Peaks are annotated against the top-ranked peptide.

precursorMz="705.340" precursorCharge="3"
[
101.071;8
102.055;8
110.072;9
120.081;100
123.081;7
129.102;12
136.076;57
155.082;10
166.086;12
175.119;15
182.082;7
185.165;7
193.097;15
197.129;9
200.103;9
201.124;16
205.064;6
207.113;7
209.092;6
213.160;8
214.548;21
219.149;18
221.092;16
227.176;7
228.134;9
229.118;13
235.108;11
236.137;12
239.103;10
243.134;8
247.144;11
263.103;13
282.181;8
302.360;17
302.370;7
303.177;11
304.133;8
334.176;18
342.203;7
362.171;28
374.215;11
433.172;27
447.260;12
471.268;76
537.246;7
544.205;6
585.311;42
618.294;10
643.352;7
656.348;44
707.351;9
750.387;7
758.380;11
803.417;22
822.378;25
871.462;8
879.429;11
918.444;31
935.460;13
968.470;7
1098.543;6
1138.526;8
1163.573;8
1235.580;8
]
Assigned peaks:
ion	m/z
y1 +R	175.119
y3 +GA	303.177
y4 +A	374.215
y5 +P	471.268
y5^2	236.137
y6 +N	585.311
y7 +A	656.348
y8 +F	803.417
y9 +D	918.444
y11 +GY	1138.526
y12 +P	1235.580
y12^2	618.294
b2 +GY	221.092
b3 +L	334.176
b4 +L	447.260
b7 +M(ox)GV	750.387
b8 +E	879.429
a2	193.097
internal PG	155.082
internal AGA	200.103
internal VE-28	201.124
internal M(ox)G	205.064
internal LL	227.176
internal VE	229.118
internal DF-28	235.108
internal DF	263.103
internal M(ox)GV	304.133
internal M(ox)GVE	433.172
imm(E)	102.055
imm(F)	120.081
imm(Y)	136.076
Peptide: GYLLM(ox)GVEPGYDFANPAGAR
ID confidence: 99%
Close rivals: none
Modifications: oxidation on M5
Share of listed intensity explained: 66%
Cleavages seen: 14 of 19
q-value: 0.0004

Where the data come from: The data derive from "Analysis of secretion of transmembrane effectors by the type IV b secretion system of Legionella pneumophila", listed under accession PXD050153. Source organism: Legionella pneumophila. The proteins had been digested by trypsin. Run on Q Exactive, fragmented with HCD.